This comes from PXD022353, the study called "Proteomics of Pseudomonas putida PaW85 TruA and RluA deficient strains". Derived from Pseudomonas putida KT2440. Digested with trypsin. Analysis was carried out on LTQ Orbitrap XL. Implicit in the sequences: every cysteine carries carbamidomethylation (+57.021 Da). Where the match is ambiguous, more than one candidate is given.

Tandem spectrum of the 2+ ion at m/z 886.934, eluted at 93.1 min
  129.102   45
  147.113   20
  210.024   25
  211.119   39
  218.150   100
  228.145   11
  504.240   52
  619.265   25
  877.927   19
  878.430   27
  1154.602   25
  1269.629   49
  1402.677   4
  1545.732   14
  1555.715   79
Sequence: ARPVGVLNMTDDGGGDAK
Probability: 0.90
Calculated mass: 1771.8523 Da | Bonds covered: 5 of 17 | Protein match: Inorganic pyrophosphatase (ppa, Q88QF6) | Measured neutral mass: 1771.853 Da
Fragment matches:
y1-H2O 129.102
y1 147.113
b2-NH3 211.119
y2 218.150
b2 228.145
y6 504.240
y7 619.265
parent-H2O^2+ 877.927
parent-H2O^2+ M+1 878.430
b11 1154.602
b12 1269.629
y16 1545.732
b16 1555.715